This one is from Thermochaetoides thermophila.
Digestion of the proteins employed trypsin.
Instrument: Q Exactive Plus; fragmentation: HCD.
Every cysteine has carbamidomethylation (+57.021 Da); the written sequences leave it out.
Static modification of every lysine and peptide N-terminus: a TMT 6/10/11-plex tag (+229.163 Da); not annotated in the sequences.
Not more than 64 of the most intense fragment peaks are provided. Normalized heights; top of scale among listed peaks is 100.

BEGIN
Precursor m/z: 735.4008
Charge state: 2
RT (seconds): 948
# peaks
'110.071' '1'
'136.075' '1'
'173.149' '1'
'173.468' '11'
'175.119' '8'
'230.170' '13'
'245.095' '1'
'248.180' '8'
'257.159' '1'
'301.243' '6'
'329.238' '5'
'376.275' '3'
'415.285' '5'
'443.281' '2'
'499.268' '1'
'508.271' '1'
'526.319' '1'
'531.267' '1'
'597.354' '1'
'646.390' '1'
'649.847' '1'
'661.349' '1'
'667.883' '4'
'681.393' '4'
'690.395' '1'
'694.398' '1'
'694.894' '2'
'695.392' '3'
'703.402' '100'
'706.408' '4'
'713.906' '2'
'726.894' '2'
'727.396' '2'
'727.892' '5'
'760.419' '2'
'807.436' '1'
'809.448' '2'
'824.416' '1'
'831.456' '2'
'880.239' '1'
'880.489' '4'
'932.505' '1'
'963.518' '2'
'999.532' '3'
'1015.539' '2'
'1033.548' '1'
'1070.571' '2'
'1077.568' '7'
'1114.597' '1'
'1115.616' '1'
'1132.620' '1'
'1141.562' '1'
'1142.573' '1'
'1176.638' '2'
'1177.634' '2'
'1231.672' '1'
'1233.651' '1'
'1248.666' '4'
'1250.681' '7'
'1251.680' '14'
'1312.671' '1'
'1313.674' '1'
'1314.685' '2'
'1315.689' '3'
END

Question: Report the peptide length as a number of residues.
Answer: Its length is 11 residues.

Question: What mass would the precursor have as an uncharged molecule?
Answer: 1468.787 Da, obtained as 2 × (m/z − 1.00728).

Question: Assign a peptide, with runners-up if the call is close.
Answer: VNM(ox)AYATTVVR
Reliability: high
Alternatives: nothing close

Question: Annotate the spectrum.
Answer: 136.075 = imm Y; 175.119 = y1; 230.170 = cleaved tag; 257.159 = y2-17; 301.243 = a1; 329.238 = b1; 415.285 = a2; 443.281 = b2; 526.319 = b3-64; 597.354 = b4-64; 646.390 = y6; 661.349 = b4; 703.402 = precursor-64^2; 726.894 = precursor-17^2; 727.396 = precursor-17^2+i; 760.419 = b5-64; 809.448 = y7; 824.416 = b5; 831.456 = b6-64; 880.489 = y8; 932.505 = b7-64; 963.518 = y9-64; 1033.548 = b8-64; 1077.568 = y10-64; 1132.620 = b9-64; 1141.562 = y10; 1142.573 = y10+i